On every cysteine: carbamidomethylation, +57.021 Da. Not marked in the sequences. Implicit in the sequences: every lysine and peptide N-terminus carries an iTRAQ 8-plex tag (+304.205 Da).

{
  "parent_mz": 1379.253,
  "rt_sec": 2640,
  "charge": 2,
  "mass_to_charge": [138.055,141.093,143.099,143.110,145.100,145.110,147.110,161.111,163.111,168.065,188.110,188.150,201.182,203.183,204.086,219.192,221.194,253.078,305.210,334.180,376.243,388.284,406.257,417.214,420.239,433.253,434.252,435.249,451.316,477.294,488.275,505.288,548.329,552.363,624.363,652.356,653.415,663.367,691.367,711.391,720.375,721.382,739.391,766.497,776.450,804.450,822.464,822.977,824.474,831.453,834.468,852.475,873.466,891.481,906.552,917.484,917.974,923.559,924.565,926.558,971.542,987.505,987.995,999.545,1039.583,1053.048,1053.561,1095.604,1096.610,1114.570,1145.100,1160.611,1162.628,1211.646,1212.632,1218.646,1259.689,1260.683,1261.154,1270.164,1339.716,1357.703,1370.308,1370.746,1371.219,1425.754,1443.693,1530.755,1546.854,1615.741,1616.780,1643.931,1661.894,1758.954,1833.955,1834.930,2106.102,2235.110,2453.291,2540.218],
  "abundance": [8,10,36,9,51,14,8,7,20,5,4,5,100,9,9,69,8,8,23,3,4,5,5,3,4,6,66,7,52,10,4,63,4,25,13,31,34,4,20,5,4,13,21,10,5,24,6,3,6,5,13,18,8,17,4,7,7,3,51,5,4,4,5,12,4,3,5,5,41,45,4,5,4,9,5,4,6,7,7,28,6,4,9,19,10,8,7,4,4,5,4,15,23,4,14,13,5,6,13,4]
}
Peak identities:
451.32	y1
552.36	y2
653.42	y3
766.50	y4
924.57	y6
1039.58	y7
1096.61	y8
1211.65	y9
1643.93	y10
822.46	y10++
1758.95	y11
1053.56	y14++
1162.63	y16++
434.25	b1
505.29	b2
652.36	b3
739.39	b4
852.48	b5
999.55	b6
1114.57	b7
1546.85	b8
1661.89	b9
831.45	b9++
1833.96	b11
917.48	b11++
1053.05	b14++
906.55	y6-H2O
721.38	b4-H2O
834.47	b5-H2O
987.51	b13-H2O++
988.00	b13-NH3++
1145.10	b16-H2O++
406.26	a1
477.29	a2
624.36	a3
711.39	a4
824.47	a5
971.54	a6
1370.75	precursor-NH3++
548.33	internal DK
720.38	internal DKDG
305.21	cleaved tag
Best hit: EAFSLFDKDGDGTITTK (confidence 99%)
Modified residues: only the fixed ones
Calculated mass: 2756.5001 Da
Intensity explained: 51%
Bond coverage: 15 of 16
From protein: Putative calmodulin (C7M84_022215, A0A423U7E7)
Organism: Penaeus vannamei
Precursor neutral mass: 2756.491 Da
Order not shown by the fragments: G12-T13

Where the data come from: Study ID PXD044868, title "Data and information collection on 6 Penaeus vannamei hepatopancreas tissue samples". Taxon: Penaeus vannamei. Conditions of this sample: material: hepatopancreas; treatment: white spot syndrome virus infection; time: 12 h post infection. Enzyme used for proteolysis: trypsin. The measurements were made on Q Exactive HF.